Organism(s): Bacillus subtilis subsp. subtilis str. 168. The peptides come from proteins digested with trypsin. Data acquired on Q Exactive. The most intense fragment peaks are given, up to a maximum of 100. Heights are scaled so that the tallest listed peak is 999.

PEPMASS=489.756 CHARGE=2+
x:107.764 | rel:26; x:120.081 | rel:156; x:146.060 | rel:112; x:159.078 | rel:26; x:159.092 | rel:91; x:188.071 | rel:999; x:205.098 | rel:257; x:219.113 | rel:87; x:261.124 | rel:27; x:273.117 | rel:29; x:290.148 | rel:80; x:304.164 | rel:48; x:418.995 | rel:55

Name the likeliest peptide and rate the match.
* FAALNSAVW - 99%

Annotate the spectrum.
120.08 imm. F, 159.09 imm. W, 205.10 y1, 219.11 b2, 273.12 internal-NSA, 290.15 b3, 304.16 y2

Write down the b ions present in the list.
b2 and b3.